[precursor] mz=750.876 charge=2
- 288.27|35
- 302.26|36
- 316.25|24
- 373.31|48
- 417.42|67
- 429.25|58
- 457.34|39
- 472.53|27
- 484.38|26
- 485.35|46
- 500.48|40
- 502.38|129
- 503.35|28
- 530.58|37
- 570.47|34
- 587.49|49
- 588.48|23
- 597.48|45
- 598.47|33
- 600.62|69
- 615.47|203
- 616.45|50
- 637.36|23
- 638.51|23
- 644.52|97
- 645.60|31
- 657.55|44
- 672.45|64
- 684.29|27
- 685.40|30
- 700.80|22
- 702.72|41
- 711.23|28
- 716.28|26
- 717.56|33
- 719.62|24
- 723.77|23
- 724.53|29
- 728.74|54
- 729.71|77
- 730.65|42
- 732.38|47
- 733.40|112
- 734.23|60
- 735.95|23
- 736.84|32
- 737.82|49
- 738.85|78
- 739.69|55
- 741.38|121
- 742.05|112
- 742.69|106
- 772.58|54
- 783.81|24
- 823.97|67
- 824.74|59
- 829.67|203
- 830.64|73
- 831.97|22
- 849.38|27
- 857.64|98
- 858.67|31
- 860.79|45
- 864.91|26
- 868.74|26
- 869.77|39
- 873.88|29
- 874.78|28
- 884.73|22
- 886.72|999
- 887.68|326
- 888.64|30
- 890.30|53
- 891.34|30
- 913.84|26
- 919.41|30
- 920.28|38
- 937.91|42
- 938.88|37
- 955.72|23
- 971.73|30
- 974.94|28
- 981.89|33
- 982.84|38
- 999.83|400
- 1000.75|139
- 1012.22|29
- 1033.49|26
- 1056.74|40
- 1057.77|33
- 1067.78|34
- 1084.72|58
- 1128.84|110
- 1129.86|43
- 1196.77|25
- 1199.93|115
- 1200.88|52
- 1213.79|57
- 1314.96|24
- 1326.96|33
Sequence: WDAEIGGQNLELR (near certain, 99%)
PTMs: none; Intensity explained: 61%; Bond coverage: 12 of 12; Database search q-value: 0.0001; Order not shown by the fragments: none
Ion assignments: 417.42 -> y(3), 530.58 -> y(4), 644.52 -> y(5), 772.58 -> y(6), 829.67 -> y(7), 886.72 -> y(8), 999.83 -> y(9), 1128.84 -> y(10), 1199.93 -> y(11), 1314.96 -> y(12), 302.26 -> b(2), 373.31 -> b(3), 502.38 -> b(4), 615.47 -> b(5), 672.45 -> b(6), 857.64 -> b(8), 971.73 -> b(9), 1084.72 -> b(10), 1213.79 -> b(11), 1326.96 -> b(12), 868.74 -> y(8)-H2O, 484.38 -> b(4)-H2O, 597.48 -> b(5)-H2O, 1067.78 -> b(10)-NH3, 1196.77 -> b(11)-NH3, 587.49 -> a(5), 742.05 -> precursor-H2O^2, 503.35 -> b(4) M+1, 616.45 -> b(5) M+1, 645.60 -> y(5) M+1, 830.64 -> y(7) M+1, 858.67 -> b(8) M+1, 887.68 -> y(8) M+1, 1000.75 -> y(9) M+1, 1129.86 -> y(10) M+1, 1200.88 -> y(11) M+1

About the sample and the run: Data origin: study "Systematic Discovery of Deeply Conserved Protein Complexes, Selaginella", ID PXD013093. Sampled organism(s): Selaginella moellendorffii. Sample details: run type: fraction series; material: green tissue; extract: native protein extract, size exclusion chromatography; fraction: SEC fraction 20. The peptides come from proteins digested with trypsin. The data come from Orbitrap Fusion Lumos. Fragment m/z values are accurate only to about 0.5.